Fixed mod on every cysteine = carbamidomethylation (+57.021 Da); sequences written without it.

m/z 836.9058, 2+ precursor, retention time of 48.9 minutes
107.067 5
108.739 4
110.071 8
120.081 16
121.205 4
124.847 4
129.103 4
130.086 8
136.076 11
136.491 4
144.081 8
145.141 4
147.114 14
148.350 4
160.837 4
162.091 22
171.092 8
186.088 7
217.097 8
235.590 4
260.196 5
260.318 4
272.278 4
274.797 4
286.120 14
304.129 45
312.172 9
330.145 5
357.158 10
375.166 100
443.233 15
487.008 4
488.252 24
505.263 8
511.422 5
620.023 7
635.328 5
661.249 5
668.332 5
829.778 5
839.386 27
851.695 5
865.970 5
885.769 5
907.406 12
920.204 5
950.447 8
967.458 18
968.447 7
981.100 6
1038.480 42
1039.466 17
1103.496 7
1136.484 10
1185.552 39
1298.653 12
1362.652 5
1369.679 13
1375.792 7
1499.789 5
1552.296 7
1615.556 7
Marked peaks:
147.114,y_1+
505.263,y_5+
668.332,y_6+
839.386,y_8+
967.458,y_9+
1038.480,y_10+
1185.552,y_11+
1298.653,y_12+
1369.679,y_13+
304.129,b_2+
375.166,b_3+
488.252,b_4+
635.328,b_5+
129.103,y_1-H2O+
130.086,y_1-NH3+
286.120,b_2-H2O+
357.158,b_3-H2O+
162.091,a_1+
186.088,internal-NA
120.081,F immonium
136.076,Y immonium
Candidate: [Acetyl]-FNALFAQGNYSEAAK - almost certain, 99%
Source protein: Clathrin heavy chain 1 (CLTC, Q00610)
Protein positions: 368-382
Species: Homo sapiens
Measured neutral mass: 1671.797 Da

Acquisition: Derived from Homo sapiens. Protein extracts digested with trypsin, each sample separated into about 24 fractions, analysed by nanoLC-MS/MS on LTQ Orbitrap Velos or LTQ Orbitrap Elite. The digestion used trypsin. Fragmentation type: HCD.